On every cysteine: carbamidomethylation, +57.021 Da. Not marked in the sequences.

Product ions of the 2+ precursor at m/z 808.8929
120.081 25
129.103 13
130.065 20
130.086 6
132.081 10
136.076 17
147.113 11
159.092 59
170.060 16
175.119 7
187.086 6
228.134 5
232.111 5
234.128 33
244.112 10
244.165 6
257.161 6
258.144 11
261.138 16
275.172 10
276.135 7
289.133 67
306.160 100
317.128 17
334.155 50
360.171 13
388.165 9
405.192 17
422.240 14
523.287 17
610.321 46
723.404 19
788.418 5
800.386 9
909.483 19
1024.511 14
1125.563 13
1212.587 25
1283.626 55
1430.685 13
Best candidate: WFASTDWISTFQK
Certainty: near certain
Formula: C78H105N17O21
Calculated monoisotopic mass: 1615.7671 Da
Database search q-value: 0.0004
Organism: Psylliodes chrysocephalus
Measured neutral mass: 1615.771 Da
Peak labels:
147.113: y1
275.172: y2
422.240: y3
523.287: y4
610.321: y5
723.404: y6
909.483: y7
1024.511: y8
1125.563: y9
1212.587: y10
1283.626: y11
1430.685: y12
334.155: b2
405.192: b3
129.103: y1-H2O
130.086: y1-NH3
257.161: y2-H2O
258.144: y2-NH3
306.160: a2
276.135: internal-FQ
120.081: imm. F
159.092: imm. W

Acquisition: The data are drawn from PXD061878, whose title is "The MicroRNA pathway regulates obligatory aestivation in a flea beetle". The sample derives from Psylliodes chrysocephalus. Conditions of this sample: material: whole body, adult females (pool of 4). Proteolytic enzyme: trypsin. The instrument in this experiment was Q Exactive; ions were fragmented by HCD.